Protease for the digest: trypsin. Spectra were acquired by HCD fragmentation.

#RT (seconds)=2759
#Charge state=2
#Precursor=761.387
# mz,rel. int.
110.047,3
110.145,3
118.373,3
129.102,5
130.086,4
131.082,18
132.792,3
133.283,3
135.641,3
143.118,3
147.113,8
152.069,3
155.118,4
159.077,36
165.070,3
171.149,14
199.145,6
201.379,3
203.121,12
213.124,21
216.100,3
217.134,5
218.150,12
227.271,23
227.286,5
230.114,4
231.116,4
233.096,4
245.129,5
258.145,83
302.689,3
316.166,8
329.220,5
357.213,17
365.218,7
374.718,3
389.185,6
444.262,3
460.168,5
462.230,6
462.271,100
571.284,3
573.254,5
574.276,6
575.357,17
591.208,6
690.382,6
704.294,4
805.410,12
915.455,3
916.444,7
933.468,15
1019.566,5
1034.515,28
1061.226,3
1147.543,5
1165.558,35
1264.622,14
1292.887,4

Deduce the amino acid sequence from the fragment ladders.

Converting the precursor at m/z 761.387 (2+) to neutral mass gives 1520.759 Da.

y ions read from the C-terminal end; the starting point is water plus a proton (19.018):
y1 147.113: +128.095 = K
y2 218.150: +71.037 = A
y3 365.218: +147.068 = F
y4 462.271: +97.053 = P
y5 575.357: +113.086 = L/I
y6 690.382: +115.025 = D
y7 805.410: +115.028 = D
y8 933.468: +128.058 = Q
y9 1034.515: +101.047 = T
y10 1165.558: +131.043 = M
y11 1264.622: +99.064 = V
MH+ exceeds the last y ion by 257.14, corresponding to a gap that could be E + K, or R + T

b ions: N-terminus first, starting mass one proton (1.007):
b2 159.077: +158.070 = a gap that could be A + S, or G + T
b3 258.145: +99.068 = V
b4 357.213: +99.068 = V

Result: <gap 158.070>VVMTQDDLPFAK, incomplete where a mass is shown. Any L could be I.

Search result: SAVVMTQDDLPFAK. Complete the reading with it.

158.070: SA, 158.069 by calculation
Calculated mass 1520.754 Da; observed 1520.759 Da.

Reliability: almost certain
Interpreted peaks: 129.102: y1-H2O | 130.086: y1-NH3 | 131.082: a2 | 147.113: y1 | 159.077: b2 | 171.149: int(VV-CO) | 199.145: int(VV) | 203.121: int(VM-CO) | 217.134: int(PF-CO) | 218.150: y2 | 230.114: int(TQ) | 231.116: int(VM) | 233.096: int(MT) | 245.129: int(PF) | 258.145: b3 | 316.166: int(PFA) | 329.220: a4 | 357.213: b4 | 365.218: y3 | 444.262: y4-H2O | 460.168: int(TQDD) | 462.271: y4 | 574.276: y10-H2O 2+ | 575.357: y5 | 690.382: y6 | 805.410: y7 | 915.455: y8-H2O | 916.444: y8-NH3 | 933.468: y8 | 1034.515: y9 | 1147.543: y10-H2O | 1165.558: y10 | 1264.622: y11